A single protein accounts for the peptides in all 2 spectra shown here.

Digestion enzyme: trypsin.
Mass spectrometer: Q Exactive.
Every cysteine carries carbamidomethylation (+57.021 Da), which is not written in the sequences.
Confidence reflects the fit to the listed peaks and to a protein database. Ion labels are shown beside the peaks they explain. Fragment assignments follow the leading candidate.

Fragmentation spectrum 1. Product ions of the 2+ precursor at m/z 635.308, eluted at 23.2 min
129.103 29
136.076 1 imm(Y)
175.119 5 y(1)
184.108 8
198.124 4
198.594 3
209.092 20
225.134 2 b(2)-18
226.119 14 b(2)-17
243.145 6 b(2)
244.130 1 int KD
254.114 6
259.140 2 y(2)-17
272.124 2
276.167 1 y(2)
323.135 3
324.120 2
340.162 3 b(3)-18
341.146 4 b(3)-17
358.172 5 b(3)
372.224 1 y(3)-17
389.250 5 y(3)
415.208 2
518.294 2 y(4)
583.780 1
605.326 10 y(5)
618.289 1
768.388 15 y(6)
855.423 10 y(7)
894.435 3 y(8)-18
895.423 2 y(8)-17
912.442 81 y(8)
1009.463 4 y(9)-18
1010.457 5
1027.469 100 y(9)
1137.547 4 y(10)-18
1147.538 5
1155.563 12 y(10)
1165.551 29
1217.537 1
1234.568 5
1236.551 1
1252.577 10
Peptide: NKDGSYSELTR [confident]

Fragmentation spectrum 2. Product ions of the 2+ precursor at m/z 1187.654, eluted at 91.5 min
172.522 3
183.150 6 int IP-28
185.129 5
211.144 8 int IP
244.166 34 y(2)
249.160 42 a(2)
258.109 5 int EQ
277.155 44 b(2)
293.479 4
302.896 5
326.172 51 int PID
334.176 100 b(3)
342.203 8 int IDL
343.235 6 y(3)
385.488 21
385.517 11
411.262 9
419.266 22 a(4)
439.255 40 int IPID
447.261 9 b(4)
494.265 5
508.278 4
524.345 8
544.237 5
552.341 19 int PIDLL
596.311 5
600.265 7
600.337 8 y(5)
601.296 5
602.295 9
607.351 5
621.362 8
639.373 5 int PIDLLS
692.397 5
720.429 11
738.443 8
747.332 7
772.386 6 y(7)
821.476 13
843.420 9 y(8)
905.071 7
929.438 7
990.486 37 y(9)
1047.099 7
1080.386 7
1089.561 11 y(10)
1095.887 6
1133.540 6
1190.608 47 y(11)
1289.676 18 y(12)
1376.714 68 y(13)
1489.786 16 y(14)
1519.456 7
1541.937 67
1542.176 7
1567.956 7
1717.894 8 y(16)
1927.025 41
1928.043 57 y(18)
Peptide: YLGIPIDLLSVTVFAGDEQVPK [confident]

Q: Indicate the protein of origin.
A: Alanine--tRNA ligase (alaS, A0A0B7GYM9, Treponema phagedenis).

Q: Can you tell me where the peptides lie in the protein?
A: YLGIPIDLLSVTVFAGDEQVPK (117-138), NKDGSYSELTR (217-227).

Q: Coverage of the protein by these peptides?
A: They cover 33 of 600 residues (6%).